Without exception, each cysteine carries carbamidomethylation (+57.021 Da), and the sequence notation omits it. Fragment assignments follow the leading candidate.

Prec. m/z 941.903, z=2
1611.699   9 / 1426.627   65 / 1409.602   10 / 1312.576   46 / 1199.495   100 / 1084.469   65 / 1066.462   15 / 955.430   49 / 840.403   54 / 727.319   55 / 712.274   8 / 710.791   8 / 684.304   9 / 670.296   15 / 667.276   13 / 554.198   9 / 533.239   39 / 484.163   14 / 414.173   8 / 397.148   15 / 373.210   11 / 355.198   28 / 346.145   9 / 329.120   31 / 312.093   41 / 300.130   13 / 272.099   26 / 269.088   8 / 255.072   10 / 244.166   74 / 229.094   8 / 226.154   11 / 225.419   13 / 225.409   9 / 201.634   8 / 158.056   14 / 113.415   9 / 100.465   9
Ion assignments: 244.166 (y2 +PK); 373.210 (y3 +E); 533.239 (y4 +C); 670.296 (y5 +H); 727.319 (y6 +G); 840.403 (y7 +L); 955.430 (y8 +D); 1084.469 (y9 +E); 1199.495 (y10 +D); 1312.576 (y11 +L); 1426.627 (y12 +N); 1611.699 (y14 +GQ); 158.056 (b1 +(carb)-N); 272.099 (b2 +N); 329.120 (b3 +G); 684.304 (b6 +QNL); 226.154 (y2-H2O); 355.198 (y3-H2O); 1066.462 (y9-H2O); 1409.602 (y12-NH3); 255.072 (b2-NH3); 312.093 (b3-NH3); 554.198 (b5-NH3); 667.276 (b6-NH3); 300.130 (internal-NGQ); 414.173 (internal-NGQN); 484.163 (internal-GHCE)
Putative peptide: (carb)-NNGQNLDEDLGHCEPK
Confidence: 75%
Measured neutral mass: 1881.791 Da

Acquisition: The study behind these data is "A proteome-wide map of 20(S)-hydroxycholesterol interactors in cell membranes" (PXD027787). Sample organism: Mus musculus. Sample details: strain: NIH3T3; material: cell lysate; extract: biotinylated 20(S)-hydroxycholesterol probe pulldown. Proteins were subjected to digestion with trypsin. The fragmentation method was HCD.